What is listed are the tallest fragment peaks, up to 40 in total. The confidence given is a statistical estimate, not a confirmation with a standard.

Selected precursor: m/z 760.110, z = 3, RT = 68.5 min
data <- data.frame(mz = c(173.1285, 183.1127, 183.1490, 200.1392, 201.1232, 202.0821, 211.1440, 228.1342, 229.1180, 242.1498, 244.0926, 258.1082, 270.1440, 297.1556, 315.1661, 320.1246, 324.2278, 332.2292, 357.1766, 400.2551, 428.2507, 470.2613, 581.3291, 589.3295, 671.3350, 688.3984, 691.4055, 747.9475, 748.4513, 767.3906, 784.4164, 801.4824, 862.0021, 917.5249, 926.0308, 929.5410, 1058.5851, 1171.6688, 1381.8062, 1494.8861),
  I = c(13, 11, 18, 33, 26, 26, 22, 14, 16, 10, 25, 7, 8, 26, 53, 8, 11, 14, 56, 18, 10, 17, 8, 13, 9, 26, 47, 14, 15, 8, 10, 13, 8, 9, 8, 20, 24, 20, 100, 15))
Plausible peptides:
1) ISNIQDILPLLEQIVQQ(+0.98)GKK [tentative]
2) ISNIQDILPLLEQIVQ(+0.98)QGKK [speculative]
Protein: Chaperonin GroEL (groEL, P48212); Residues: 225-244; Protein's organism: Acetivibrio thermocellus; Precursor neutral mass: 2277.308 Da
Annotated peaks for the first candidate: {"a2": 173.1285, "b2-H2O": 183.1127, "int. LP-CO": 183.1490, "int. NI-CO": 200.1392, "b2": 201.1232, "int. SN": 202.0821, "int. LP": 211.1440, "int. NI": 228.1342, "int. DI": 229.1180, "int. IQ": 242.1498, "int. QD": 244.0926, "int. EQ": 258.1082, "b3-H2O": 297.1556, "b3": 315.1661, "int. ILP": 324.2278, "y3": 332.2292, "int. IQD": 357.1766, "a4": 400.2551, "b4": 428.2507, "int. IQDI": 470.2613, "int. PLLEQ": 581.3291, "y5": 589.3295, "b6": 671.3350, "y6": 688.3984, "y12++": 691.4055, "y13++": 747.9475, "y13++ isotope": 748.4513, "b7-NH3": 767.3906, "b7": 784.4164, "y7": 801.4824, "y15++": 862.0021, "y16-NH3++": 917.5249, "y16++": 926.0308, "y8": 929.5410, "y9": 1058.5851, "y10": 1171.6688, "y12": 1381.8062, "y13": 1494.8861}

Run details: The sample was digested using trypsin. For these measurements the instrument was Q Exactive and fragmentation was done by HCD.